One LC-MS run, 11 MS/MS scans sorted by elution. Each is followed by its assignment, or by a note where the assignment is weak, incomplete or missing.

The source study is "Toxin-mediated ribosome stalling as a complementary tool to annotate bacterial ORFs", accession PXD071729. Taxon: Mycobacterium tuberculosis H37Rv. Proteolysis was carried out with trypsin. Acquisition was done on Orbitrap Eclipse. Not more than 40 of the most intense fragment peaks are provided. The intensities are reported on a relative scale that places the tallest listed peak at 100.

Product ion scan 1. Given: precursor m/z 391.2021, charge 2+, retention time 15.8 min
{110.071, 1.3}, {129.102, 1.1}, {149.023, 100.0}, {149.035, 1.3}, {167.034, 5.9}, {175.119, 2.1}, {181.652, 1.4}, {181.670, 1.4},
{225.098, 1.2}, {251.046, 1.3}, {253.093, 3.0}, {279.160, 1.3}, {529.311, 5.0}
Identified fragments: 175.119: y1 +R | 529.311: y5 | 253.093: b2 +DH | 225.098: a2 | 110.071: imm H
Peptide call: DHPSAVR
Est. probability: 90%
Chemical formula: C32H52N12O11
Calculated monoisotopic mass: 780.3879 Da
Backbone bonds with an ion: 2 of 6
From protein: Alpha/beta hydrolase (Rv1192, O05294)
Taxon: Mycobacterium tuberculosis
Neutral mass: 780.390 Da

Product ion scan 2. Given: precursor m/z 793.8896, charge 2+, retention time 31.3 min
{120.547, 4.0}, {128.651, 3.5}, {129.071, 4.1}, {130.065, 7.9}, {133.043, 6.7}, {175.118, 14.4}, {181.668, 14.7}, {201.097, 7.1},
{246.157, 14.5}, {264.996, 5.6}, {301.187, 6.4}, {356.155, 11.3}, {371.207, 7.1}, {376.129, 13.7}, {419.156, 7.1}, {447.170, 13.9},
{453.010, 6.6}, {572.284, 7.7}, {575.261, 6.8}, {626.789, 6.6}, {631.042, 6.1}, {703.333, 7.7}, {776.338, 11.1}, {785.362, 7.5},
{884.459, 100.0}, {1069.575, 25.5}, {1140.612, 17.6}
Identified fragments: 175.118: y1 +R | 884.459: y9 | 1069.575: y11 +GK | 1140.612: y12 +A | 376.129: b3 +TNC(cam) | 447.170: b4 +A | 356.155: internal-SGPN | 133.043: imm C(cam)
Peptide call: TNC(cam)AAGKPSSGPNLGR
Est. probability: 90%
Chemical formula: C63H107N23O23S
Calculated monoisotopic mass: 1585.7631 Da
Backbone bonds with an ion: 5 of 15
From protein: Conserved protein (Rv3463, I6X7D4)
Taxon: Mycobacterium tuberculosis
Neutral mass: 1585.765 Da

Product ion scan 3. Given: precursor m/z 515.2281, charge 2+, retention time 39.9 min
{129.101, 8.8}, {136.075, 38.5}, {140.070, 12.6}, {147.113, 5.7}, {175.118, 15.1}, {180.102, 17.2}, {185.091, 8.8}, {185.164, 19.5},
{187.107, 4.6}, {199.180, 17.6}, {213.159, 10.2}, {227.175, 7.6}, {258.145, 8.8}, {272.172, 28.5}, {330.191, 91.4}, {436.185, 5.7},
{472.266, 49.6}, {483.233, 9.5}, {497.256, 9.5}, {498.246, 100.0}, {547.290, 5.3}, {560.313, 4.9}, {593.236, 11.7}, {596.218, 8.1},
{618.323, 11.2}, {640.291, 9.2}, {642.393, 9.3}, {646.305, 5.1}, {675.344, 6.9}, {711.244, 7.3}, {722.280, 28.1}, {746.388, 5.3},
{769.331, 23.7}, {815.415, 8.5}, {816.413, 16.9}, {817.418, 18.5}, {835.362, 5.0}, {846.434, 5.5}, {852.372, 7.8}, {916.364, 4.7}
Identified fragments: 175.118: y1 +R | 640.291: y5 | 769.331: y6 +E | 916.364: y7 +M(ox) | 852.372: y7-64 | 136.075: imm Y
Peptide call: LM(ox)ENMGYR
Est. probability: 90%
Chemical formula: C42H68N12O14S2
Calculated monoisotopic mass: 1028.4419 Da
Backbone bonds with an ion: 4 of 7
From protein: ESX-5 secretion system protein EccC5 (eccC5, P9WNA5)
Taxon: Mycobacterium tuberculosis
Neutral mass: 1028.442 Da

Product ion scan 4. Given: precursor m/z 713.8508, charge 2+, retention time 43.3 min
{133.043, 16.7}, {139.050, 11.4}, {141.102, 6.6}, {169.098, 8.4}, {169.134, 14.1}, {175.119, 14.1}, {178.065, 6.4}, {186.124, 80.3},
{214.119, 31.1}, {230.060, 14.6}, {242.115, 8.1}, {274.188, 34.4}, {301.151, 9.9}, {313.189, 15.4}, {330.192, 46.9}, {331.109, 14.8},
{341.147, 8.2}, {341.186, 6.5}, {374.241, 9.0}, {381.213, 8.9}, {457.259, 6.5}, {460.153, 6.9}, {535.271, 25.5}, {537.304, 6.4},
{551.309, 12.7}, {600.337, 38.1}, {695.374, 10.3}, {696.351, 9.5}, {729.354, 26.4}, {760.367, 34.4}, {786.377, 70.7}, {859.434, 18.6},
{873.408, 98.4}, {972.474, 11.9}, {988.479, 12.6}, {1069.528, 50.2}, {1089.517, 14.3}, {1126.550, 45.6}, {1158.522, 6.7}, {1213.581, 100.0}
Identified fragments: 175.119: y1 +R | 274.188: y2 +V | 729.354: y6 | 786.377: y7 +G | 873.408: y8 +S | 972.474: y9 +V | 1069.528: y10 +P | 535.271: y10^2 | 1126.550: y11 +G | 1213.581: y12 +S | 214.119: b2 +NV | 301.151: b3 +S | 341.147: b4-17 | 186.124: a2 | 242.115: internal-SGP
Peptide call: NVSGPVSGPNEDVR
Est. probability: 99%
Chemical formula: C58H95N19O23
Calculated monoisotopic mass: 1425.6848 Da
Backbone bonds with an ion: 9 of 13
From protein: Cobalamin biosynthesis protein CobIJ (cobIJ, P9WGB3)
Taxon: Mycobacterium tuberculosis
Neutral mass: 1425.687 Da

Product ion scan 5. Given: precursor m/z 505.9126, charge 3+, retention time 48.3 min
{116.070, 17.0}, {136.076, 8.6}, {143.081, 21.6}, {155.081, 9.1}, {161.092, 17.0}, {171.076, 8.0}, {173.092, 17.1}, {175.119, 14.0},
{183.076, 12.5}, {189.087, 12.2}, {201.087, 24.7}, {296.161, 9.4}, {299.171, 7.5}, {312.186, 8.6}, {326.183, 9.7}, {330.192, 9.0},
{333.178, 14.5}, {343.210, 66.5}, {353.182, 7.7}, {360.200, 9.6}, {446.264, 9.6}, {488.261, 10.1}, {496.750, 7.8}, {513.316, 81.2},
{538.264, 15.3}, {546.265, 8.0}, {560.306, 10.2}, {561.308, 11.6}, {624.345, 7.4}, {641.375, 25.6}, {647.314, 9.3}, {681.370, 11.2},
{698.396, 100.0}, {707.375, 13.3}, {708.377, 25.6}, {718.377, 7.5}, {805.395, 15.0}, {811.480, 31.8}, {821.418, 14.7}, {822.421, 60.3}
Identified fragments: 175.119: y1 +R | 360.200: y3 +QG | 546.265: y5 +AD | 647.314: y6 +T | 143.081: b2 +AA
Peptide call: AAGAPVIC(cam)ETADQGR
Est. probability: 90%
Chemical formula: C61H102N20O23S
Calculated monoisotopic mass: 1514.7147 Da
Backbone bonds with an ion: 5 of 14
From protein: Probable endonuclease 4 (end, P9WQ13)
Taxon: Mycobacterium tuberculosis
Neutral mass: 1514.716 Da
Probable second peptide in the scan: STNFNLGEK [z=2] - 189.087: b2 | 333.178: y3 | 446.264: y4 | 560.306: y5 | 707.375: y6 | 821.418: y7

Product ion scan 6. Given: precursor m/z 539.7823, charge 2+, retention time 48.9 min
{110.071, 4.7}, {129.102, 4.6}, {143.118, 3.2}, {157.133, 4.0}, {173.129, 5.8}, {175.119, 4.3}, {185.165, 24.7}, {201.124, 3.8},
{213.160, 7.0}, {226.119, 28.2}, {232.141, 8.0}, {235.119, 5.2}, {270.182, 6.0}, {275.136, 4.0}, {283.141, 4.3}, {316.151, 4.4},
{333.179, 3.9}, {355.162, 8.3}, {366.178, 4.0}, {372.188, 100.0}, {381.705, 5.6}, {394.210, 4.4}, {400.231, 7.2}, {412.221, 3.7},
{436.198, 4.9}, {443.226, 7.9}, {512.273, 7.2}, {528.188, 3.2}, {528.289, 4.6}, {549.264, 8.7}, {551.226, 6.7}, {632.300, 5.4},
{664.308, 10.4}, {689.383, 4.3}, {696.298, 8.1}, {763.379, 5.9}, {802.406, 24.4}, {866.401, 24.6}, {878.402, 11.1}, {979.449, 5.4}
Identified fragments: 175.119: y1 +R | 232.141: y2 +G | 549.264: y5 +TTD | 275.136: y5^2 | 696.298: y6 +M(ox) | 866.401: y8 +GL | 213.160: b2 +IV | 270.182: b3 +G | 632.300: y6-64 | 802.406: y8-64 | 185.165: a2
Peptide call: IVGLM(ox)TTDGR
Est. probability: 99%
Chemical formula: C44H79N13O16S
Calculated monoisotopic mass: 1077.5488 Da
Backbone bonds with an ion: 6 of 9
From protein: Probable chromosome-partitioning protein ParB (parB, P9WIJ9)
Taxon: Mycobacterium tuberculosis
Neutral mass: 1077.550 Da
Probable second peptide in the scan: VTDVLDTC(cam)R [z=2] - 201.124: b2 | 316.151: b3 | 436.198: y3 | 551.226: y4 | 664.308: y5 | 763.379: y6 | 878.402: y7 | 979.449: y8

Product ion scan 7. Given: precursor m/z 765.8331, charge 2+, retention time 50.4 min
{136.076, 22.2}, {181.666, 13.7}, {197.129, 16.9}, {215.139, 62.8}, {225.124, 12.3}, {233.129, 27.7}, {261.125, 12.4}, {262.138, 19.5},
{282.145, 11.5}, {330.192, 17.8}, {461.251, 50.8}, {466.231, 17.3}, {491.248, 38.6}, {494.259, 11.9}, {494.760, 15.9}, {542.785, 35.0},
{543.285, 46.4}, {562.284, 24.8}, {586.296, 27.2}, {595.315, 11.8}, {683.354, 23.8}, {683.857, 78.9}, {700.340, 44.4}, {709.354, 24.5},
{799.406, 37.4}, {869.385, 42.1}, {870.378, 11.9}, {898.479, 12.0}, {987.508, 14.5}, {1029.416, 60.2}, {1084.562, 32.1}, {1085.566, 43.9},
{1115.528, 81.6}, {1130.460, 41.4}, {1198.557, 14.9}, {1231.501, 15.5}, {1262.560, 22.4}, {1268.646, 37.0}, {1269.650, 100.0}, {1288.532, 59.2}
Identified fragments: 262.138: y2 +DK | 491.248: y4 +TQ | 562.284: y5 +A | 709.354: y6 +F | 869.385: y7 +C(cam) | 1029.416: y8 +C(cam) | 1130.460: y9 +T | 1231.501: y10 +T | 1288.532: y11 +G | 225.124: b2-18 | 282.145: b3-18 | 215.139: a2
Peptide call: EIGTTC(cam)C(cam)FATQDK
Est. probability: 99%
Chemical formula: C62H99N17O24S2
Calculated monoisotopic mass: 1529.6490 Da
Backbone bonds with an ion: 9 of 12
From protein: Cadmium-induced protein CadI (cadI, P9WIR5)
Taxon: Mycobacterium tuberculosis
Neutral mass: 1529.652 Da
Probable second peptide in the scan: VAVM(ox)GC(cam)VVNGPGEAR [z=2] - 586.296: y6 | 700.340: y7 | 799.406: y8 | 898.479: y9 | 1115.528: y11 | 1262.560: y12

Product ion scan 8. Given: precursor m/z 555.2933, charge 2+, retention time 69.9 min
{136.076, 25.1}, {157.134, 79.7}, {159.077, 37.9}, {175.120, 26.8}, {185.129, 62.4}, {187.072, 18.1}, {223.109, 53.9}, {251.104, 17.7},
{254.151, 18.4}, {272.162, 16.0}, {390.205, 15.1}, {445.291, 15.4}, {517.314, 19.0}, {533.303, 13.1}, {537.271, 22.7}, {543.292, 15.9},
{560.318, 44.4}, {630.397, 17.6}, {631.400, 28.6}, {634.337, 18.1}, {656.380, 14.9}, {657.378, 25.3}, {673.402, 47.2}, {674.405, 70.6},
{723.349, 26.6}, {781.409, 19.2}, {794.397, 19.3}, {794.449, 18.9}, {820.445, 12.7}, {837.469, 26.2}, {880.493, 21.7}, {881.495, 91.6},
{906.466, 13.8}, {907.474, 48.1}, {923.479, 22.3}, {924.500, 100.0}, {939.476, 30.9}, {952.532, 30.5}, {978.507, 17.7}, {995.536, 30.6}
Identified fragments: 175.120: y1 +R | 634.337: y6 | 781.409: y7 +F | 939.476: y9 +GT
Peptide call: VAGTFTGMGLR
Est. probability: 90%
Chemical formula: C48H80N14O14S
Calculated monoisotopic mass: 1108.5699 Da
Backbone bonds with an ion: 4 of 10
From protein: Possible acyl-CoA dehydrogenase FadE16 (fadE16, O53926)
Taxon: Mycobacterium tuberculosis
Neutral mass: 1108.572 Da

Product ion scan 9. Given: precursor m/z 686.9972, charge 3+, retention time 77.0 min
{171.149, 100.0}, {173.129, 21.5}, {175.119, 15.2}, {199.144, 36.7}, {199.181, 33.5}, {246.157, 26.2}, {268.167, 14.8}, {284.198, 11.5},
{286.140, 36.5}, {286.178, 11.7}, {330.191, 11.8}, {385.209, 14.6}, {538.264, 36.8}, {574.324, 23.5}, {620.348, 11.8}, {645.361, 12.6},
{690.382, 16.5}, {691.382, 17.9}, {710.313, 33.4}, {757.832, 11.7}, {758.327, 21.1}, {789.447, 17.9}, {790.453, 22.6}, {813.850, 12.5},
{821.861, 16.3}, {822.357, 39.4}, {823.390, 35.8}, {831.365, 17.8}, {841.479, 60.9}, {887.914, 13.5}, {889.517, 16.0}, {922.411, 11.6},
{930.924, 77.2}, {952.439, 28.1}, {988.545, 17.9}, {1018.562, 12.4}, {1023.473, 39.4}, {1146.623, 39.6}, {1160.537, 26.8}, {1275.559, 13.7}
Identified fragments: 175.119: y1 +R | 246.157: y2 +A | 538.264: y4 +YE | 710.313: y6 +GD | 823.390: y7 +L | 952.439: y8 +E | 1023.473: y9 +A | 1160.537: y10 +H | 1275.559: y11 +D | 930.924: y16^2 | 199.144: b2 +VV | 286.178: b3 +S | 757.832: y13-18^2 | 758.327: y13-17^2 | 821.861: y14-18^2 | 822.357: y14-17^2 | 922.411: y16-17^2 | 268.167: b3-18 | 171.149: a2
Peptide call: VVSLQQEDHAELGDYEAR
Est. probability: 99%
Chemical formula: C87H135N25O33
Calculated monoisotopic mass: 2057.9654 Da
Backbone bonds with an ion: 11 of 17
From protein: Probable succinate dehydrogenase [iron-sulfur subunit] (Succinic dehydrogenase) (Rv0248c, O53670)
Taxon: Mycobacterium tuberculosis
Neutral mass: 2057.970 Da
Probable second peptide in the scan: ADVVFPVAPTTQK [z=2] - 286.140: b3 | 385.209: b4 | 574.324: y5 | 645.361: y6 | 841.479: y8 | 988.545: y9

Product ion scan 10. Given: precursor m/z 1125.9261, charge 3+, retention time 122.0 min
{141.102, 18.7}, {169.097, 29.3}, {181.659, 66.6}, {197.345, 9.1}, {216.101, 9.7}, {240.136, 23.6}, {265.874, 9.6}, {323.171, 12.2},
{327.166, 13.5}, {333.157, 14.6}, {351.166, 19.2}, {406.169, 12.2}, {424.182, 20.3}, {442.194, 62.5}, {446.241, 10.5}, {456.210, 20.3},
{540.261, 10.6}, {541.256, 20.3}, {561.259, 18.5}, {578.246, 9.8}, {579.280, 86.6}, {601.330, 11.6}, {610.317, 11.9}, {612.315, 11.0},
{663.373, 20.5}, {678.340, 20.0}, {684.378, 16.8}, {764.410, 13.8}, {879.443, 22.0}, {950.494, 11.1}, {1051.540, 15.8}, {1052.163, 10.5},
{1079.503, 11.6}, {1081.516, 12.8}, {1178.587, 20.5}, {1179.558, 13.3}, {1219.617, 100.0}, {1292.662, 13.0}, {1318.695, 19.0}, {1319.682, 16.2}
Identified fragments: 663.373: y6 | 764.410: y7 +T | 879.443: y8 +D | 950.494: y9 +A | 1051.540: y10 +T | 1219.617: y12 +PA | 610.317: y12^2 | 1318.695: y13 +V | 601.330: b6 | 1079.503: b10 | 1178.587: b11 +V | 684.378: b7-18 | 240.136: internal-PAA | 327.166: internal-PAAS | 442.194: internal-PAASD | 456.210: internal-PATAD
Peptide call: VAM(ox)LGLTFDDVLLLPAASDVVPATADTSSQLTK
Est. probability: 90%
Chemical formula: C149H247N35O51S
Calculated monoisotopic mass: 3374.7531 Da
Backbone bonds with an ion: 10 of 32
From protein: Inosine-5'-monophosphate dehydrogenase (guaB, P9WKI7)
Taxon: Mycobacterium tuberculosis
Neutral mass: 3374.756 Da

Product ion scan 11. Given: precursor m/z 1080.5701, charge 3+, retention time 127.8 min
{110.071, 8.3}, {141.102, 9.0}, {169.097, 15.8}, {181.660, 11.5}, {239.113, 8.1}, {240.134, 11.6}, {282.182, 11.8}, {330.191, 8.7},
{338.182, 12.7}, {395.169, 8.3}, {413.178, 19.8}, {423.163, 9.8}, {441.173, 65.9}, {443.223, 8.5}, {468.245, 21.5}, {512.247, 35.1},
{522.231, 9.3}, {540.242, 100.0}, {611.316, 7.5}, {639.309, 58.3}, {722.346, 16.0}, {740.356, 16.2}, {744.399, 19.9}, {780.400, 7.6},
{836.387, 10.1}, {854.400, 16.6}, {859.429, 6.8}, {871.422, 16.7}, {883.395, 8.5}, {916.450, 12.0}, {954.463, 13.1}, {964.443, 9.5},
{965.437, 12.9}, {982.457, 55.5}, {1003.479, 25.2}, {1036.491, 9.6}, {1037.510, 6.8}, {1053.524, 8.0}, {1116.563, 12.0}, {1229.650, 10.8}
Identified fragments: 744.399: y7 | 859.429: y8 +D | 916.450: y9 +G | 1003.479: y10 +S | 1116.563: y11 +L | 1229.650: y12 +L | 1036.491: b11
Peptide call: AM(ox)GLVDTAGGFLIPAALDPAILLSGDGSTNPIR
Est. probability: 60%
Neutral mass: 3238.688 Da